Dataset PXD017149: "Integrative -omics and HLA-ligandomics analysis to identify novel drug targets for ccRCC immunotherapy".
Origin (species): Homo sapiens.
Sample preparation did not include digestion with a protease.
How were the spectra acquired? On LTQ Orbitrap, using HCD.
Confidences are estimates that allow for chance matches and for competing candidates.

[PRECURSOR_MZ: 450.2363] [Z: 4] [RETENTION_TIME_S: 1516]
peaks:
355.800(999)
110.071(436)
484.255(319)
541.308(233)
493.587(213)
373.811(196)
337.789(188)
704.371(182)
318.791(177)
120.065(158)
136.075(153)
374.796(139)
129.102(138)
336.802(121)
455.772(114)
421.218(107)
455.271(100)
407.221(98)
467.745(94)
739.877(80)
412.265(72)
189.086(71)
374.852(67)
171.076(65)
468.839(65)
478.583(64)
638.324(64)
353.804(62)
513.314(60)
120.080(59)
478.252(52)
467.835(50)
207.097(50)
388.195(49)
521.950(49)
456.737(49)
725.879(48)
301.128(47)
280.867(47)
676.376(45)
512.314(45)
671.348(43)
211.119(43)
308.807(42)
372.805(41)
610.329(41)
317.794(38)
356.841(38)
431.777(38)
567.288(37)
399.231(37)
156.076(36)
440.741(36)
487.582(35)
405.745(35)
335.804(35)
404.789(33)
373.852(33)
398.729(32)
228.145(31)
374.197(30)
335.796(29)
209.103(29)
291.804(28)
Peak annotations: 110.071 (H immonium), 120.065 (y1), 136.075 (Y immonium), 189.086 (y2-H2O), 207.097 (y2), 211.119 (b2-NH3), 228.145 (b2), 412.265 (b4), 421.218 (b7²⁺), 456.737 (b8²⁺), 493.587 (b13³⁺), 513.314 (a5), 541.308 (b5), 671.348 (b12²⁺), 676.376 (a6), 704.371 (b6), 739.877 (b13²⁺)
Peptide call: ARLAEYHAKATEHLST (confidence 0.99)
Modified residues: none
Monoisotopic mass: 1796.9169 Da
Error: -0.5 ppm
Bonds covered: 10 of 15
Protein: Apolipoprotein A-I (APOA1, P02647)
Protein's organism: Homo sapiens
Neutral mass: 1796.916 Da
Order taken from the database: A1-R2, L3-A4, K9-E12